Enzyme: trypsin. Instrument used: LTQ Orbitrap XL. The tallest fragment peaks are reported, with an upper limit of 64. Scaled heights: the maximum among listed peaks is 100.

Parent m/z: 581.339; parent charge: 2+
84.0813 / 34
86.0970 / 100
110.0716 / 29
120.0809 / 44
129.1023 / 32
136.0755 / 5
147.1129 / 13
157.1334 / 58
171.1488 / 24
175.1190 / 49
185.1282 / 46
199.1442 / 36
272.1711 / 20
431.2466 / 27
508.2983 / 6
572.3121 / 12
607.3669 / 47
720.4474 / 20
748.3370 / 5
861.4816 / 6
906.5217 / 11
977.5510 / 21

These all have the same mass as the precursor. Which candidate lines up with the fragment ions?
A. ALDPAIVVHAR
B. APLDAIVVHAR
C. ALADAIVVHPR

C
How many b and y ions does each candidate match? 3 for A, 1 for B and 8 for C.

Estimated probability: 0.99
Marked peaks: 175.12 is y1, 272.17 is y2, 508.30 is y4, 607.37 is y5, 720.45 is y6, 906.52 is y8, 977.55 is y9, 185.13 is b2, 157.13 is a2, 171.15 is int. VV-CO, 199.14 is int. VV, 86.10 is Imm-L/I, 110.07 is Imm-H